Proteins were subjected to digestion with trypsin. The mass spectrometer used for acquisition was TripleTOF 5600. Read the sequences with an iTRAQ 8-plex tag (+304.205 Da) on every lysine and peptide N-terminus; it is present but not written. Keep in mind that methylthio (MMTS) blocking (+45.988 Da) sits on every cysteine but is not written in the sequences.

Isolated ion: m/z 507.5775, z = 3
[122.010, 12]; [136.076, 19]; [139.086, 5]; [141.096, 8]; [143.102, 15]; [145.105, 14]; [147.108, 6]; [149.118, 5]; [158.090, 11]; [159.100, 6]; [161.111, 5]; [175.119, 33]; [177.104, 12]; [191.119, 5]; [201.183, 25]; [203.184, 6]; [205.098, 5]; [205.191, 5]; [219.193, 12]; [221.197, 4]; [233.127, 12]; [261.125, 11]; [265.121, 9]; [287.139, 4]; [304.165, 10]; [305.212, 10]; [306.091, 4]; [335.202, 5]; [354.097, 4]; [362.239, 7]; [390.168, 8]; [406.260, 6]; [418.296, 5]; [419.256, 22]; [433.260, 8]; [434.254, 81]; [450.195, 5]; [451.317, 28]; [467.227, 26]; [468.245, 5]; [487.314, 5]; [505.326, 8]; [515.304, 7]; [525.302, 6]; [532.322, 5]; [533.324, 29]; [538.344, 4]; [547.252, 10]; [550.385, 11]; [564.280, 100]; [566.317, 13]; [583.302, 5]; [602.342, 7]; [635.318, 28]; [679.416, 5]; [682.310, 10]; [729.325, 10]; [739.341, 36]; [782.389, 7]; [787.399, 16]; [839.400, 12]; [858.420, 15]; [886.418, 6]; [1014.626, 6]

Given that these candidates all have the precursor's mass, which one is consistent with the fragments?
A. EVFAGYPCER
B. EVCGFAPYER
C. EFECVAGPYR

Option B: EVCGFAPYER. Looking at matched b and y ions, we get 4 for A, 12 for B and 2 for C.

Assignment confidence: 99%
Peak identities: 136.076 imm. Y; 158.090 y1-17; 175.119 y1; 177.104 internal-GF-28; 205.098 internal-GF; 233.127 internal-PY-28; 261.125 internal-PY; 287.139 y2-17; 304.165 y2; 305.212 intact tag; 354.097 internal-CGF; 390.168 internal-PYE; 406.260 a1; 434.254 b1; 450.195 y3-17; 467.227 y3; 505.326 a2; 515.304 b2-18; 533.324 b2; 547.252 y4-17; 564.280 y4; 635.318 y5; 682.310 b3; 739.341 b4; 782.389 y6; 839.400 y7; 858.420 a5; 886.418 b5